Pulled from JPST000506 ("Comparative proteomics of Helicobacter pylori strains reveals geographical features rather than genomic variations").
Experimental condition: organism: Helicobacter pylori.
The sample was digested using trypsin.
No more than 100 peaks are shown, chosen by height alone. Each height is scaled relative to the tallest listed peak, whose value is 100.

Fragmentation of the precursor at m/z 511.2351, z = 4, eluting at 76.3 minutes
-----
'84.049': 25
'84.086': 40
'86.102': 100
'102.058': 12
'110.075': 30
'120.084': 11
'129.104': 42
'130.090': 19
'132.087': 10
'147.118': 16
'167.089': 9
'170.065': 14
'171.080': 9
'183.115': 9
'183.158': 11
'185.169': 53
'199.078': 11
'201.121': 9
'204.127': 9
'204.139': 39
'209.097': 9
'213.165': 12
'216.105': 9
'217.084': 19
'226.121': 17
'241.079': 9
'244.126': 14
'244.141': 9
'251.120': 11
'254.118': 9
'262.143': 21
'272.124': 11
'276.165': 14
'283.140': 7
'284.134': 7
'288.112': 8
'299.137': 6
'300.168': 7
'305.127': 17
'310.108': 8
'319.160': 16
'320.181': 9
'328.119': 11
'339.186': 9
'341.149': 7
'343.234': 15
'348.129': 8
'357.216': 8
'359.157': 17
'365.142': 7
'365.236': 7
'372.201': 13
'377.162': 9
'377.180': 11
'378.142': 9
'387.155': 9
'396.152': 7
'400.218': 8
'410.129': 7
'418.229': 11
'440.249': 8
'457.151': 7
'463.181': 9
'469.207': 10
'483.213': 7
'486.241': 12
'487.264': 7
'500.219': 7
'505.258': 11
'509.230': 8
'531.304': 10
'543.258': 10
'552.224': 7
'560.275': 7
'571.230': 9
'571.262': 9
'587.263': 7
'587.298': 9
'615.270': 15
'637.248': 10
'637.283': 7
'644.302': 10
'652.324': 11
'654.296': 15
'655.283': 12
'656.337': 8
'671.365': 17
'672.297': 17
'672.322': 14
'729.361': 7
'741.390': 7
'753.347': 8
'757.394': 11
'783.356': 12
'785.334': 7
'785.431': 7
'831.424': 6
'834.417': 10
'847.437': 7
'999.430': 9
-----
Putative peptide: TNRNEGIEESEMFKDDK, 0.99
Molecular formula: C83H132N24O34S; Calculated mass: 2040.9058 Da; Matched intensity: 17%; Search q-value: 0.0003
Assignments:
* 262.143 = y2
* 672.297 = b6
* 359.157 = y3-H2O
* 615.270 = b5
* 654.296 = b6-H2O
* 244.126 = y2-H2O
* 372.201 = b3
* 486.241 = b4
* 655.283 = b6-NH3
* 783.356 = y6
* 505.258 = y4
* 652.324 = y5
* 469.207 = b4-NH3
* 644.302 = a6
* 999.430 = y8
* 377.162 = y3
* 500.219 = y8++
* 299.137 = b5-H2O++